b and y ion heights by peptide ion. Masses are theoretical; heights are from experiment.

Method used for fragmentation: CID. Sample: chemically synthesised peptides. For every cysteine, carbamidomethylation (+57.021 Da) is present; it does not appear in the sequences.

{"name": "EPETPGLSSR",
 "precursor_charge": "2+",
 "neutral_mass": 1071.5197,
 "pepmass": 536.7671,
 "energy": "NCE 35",
 "masses": [175.119,227.103,260.148,262.151,308.674,349.183,356.145,359.198,423.719,462.267,472.246,519.289,554.246,611.267,616.341,717.389,724.351,811.383,846.432,898.415,943.484],
 "heights": [10,4,2,39,37,297,4,20,19,18,20,175,3,1,999,50,3,3,19,4,17],
 "ion": ["y1","b2","y5^2","y2","y6^2","y3","b3","y7^2","y8^2","y4","y9^2","y5","b5","b6","y6","y7","b7","b8","y8","b9","y9"]}

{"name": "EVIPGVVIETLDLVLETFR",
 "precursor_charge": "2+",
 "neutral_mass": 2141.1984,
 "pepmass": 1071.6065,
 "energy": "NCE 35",
 "masses": [322.187,342.202,423.235,439.255,496.277,552.278,553.316,595.345,603.840,665.362,668.361,694.413,764.430,774.438,807.497,852.483,877.514,901.009,936.540,957.551,992.541,1037.588,1105.625,1150.672,1206.673,1265.699,1335.715,1378.783,1448.800,1477.851,1547.868,1590.935,1646.936,1703.958,1719.978,1801.011,1821.026,1968.094],
 "heights": [6,5,46,3,3,89,26,56,3,138,3,45,74,2,25,3,39,999,31,138,107,43,51,28,61,23,87,34,82,54,91,31,6,3,17,48,6,2],
 "ion": ["y2","b3","y3","b4","b5","y4","y9^2","b6","y10^2","y5","y11^2","b7","y6","y13^2","b8","y15^2","y7","y16^2","b9","y17^2","y8","b10","y9","b11","y10","b12","y11","b13","y12","b14","y13","b15","y14","y15","b16","y16","b17","b18"]}

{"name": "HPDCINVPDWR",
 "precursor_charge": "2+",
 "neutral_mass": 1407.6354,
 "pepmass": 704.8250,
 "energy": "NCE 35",
 "masses": [235.119,312.134,350.146,361.198,450.240,476.225,530.256,573.278,587.769,617.769,623.261,636.296,672.346,737.304,786.389,836.372,899.473,933.425,1048.452,1059.504,1174.531,1234.531,1271.584],
 "heights": [178,2,22,999,2,6,6,146,8,10,14,431,73,10,50,106,22,5,606,111,456,17,37],
 "ion": ["b2","b5^2","b3","y2","y7^2","y3","y8^2","y4","y9^2","b10^2","b5","y10^2","y5","b6","y6","b7","y7","b8","b9","y8","y9","b10","y10"]}

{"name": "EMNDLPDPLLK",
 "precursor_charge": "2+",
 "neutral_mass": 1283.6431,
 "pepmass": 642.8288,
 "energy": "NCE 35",
 "masses": [260.197,261.090,293.184,373.281,375.133,398.252,470.334,490.160,512.787,578.308,585.361,603.244,682.413,700.297,795.497,815.324,910.524,912.377,1024.567,1025.461,1138.545,1155.608],
 "heights": [12,14,1,2,7,2,102,24,11,5,226,160,999,3,103,20,40,2,69,37,21,1],
 "ion": ["y2","b2","y5^2","y3","b3","y7^2","y4","b4","y9^2","y10^2","y5","b5","y6","b6","y7","b7","y8","b8","y9","b9","b10","y10"]}

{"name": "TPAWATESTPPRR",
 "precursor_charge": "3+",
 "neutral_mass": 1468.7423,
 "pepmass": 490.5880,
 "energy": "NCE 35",
 "masses": [166.114,175.119,199.108,214.640,263.166,270.145,331.220,357.206,421.728,428.273,456.224,472.251,507.770,525.326,527.261,600.810,626.373,628.309,636.328,648.323,684.855,713.405,757.352,842.448,844.384,945.431,1139.537],
 "heights": [7,59,82,15,45,104,14,107,39,87,116,553,666,52,36,688,70,59,999,56,106,15,24,12,18,4,1],
 "ion": ["y2^2","y1","b2","y3^2","y4^2","b3","y2","y6^2","y7^2","y3","b4","y8^2","y9^2","y4","b5","y10^2","y5","b6","y11^2","b12^2","y12^2","y6","b7","y7","b8","b9","b11"]}